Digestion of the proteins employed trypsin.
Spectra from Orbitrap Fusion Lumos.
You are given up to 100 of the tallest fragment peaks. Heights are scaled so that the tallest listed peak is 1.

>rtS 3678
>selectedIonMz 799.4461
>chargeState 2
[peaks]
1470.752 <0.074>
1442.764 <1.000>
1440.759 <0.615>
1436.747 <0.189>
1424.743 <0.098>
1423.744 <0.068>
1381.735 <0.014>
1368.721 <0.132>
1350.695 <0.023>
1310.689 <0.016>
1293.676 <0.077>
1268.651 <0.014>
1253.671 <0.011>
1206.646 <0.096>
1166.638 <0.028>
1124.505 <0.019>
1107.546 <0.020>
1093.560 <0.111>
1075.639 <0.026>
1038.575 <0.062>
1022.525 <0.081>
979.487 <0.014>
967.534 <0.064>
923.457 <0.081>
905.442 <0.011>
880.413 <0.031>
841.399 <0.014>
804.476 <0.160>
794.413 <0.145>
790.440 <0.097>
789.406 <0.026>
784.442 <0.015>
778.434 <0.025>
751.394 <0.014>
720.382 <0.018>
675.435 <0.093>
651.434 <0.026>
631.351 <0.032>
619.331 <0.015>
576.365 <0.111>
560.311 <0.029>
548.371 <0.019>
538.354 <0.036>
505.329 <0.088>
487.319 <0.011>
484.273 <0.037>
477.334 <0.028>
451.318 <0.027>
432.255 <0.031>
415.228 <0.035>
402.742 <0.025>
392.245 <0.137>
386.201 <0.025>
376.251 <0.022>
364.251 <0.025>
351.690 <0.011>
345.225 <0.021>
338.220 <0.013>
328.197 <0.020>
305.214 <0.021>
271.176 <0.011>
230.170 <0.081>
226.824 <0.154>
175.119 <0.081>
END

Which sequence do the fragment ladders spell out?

Given a precursor m/z of 799.4461 and a charge of 2+, the neutral mass equals 1596.878 Da.

Take water plus a proton (19.018) as the start and read the y series from the C-terminus:
y1 175.119: +156.101 = R
y3 345.225: +170.106 = a gap (could be A + V, or G + L/I, in either order)
y4 432.255: +87.030 = S
y5 560.311: +128.056 = Q
y6 631.351: +71.040 = A
y7 794.413: +163.062 = Y
y8 923.457: +129.044 = E
y9 1022.525: +99.068 = V
y10 1093.560: +71.035 = A
y11 1206.646: +113.086 = L/I
From the end of the y ladder to the whole peptide (MH+): 391.24 = S with the terminal +304.21

b series read N-terminus first; origin at a proton (1.007):
b1 392.245: +391.238 = S with the terminal +304.21
b2 505.329: +113.084 = L/I
b3 576.365: +71.036 = A
b4 675.435: +99.070 = V
b5 804.476: +129.041 = E
b6 967.534: +163.058 = Y
b7 1038.575: +71.041 = A
b8 1166.638: +128.063 = Q
b9 1253.671: +87.033 = S
b10 1310.689: +57.018 = G
MH+ less water exceeds the last b ion by 269.19, corresponding to a gap (could be L/I + R, in either order)

Across the two ladders, b 1310.689 to the complement of y 175.119: 113.08 = L/I

We match the spectrum to [+304.2071]-SLAVEYAQSGIR, calculated mass 1596.880 Da. The ladders do not distinguish L from I.

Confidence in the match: secure, 99%
Matched peaks: y1 (175.119) | y2-NH3 (271.176) | whole tag (305.214) | y3-NH3 (328.197) | y3 (345.225) | a1 (364.251) | QSGI internal (386.201) | b1 (392.245) | y4-NH3 (415.228) | y4 (432.255) | a2 (477.334) | b2-H2O (487.319) | b2 (505.329) | a3 (548.371) | y5 (560.311) | b3 (576.365) | y6 (631.351) | b4 (675.435) | precursor-H2O²⁺ (790.440) | y7 (794.413) | b5 (804.476) | y8-H2O (905.442) | y8 (923.457) | b6 (967.534) | y9 (1022.525) | b7 (1038.575) | y10 (1093.560) | b8 (1166.638) | y11 (1206.646) | b9 (1253.671) | b10 (1310.689)